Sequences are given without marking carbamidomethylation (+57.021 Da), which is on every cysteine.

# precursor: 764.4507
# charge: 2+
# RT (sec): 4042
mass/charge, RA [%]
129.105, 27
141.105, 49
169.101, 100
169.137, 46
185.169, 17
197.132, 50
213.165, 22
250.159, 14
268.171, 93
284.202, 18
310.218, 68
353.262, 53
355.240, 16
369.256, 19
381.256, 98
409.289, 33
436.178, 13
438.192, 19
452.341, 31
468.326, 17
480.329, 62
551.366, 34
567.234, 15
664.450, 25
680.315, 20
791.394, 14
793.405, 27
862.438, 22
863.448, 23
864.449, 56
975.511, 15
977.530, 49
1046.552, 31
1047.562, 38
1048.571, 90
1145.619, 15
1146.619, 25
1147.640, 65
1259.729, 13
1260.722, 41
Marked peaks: 567.234: y5+, 680.315: y6+ +I, 793.405: y7+ +L, 864.449: y8+ +A, 977.530: y9+ +L, 1048.571: y10+ +A, 1147.640: y11+ +V, 1260.722: y12+ +L, 381.256: b4+, 664.450: b7+ +VAL, 250.159: b3-H2O+, 141.105: a2+
Top hit: APVLVALALIESGM(ox)K (confidence 0.99)
Chemical formula: C69H122N16O20S
Intensity explained: 37%
Cleavages seen: 8 of 14
From protein: Protein tyrosine phosphatase type IVA 3 (PTP4A3, O75365)
Neutral mass: 1526.887 Da
Stretches of unproven order: A1-V3, E11-K15

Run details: Biological source: Homo sapiens. The enzyme used for digestion was trypsin. Note that fragmentation was by HCD.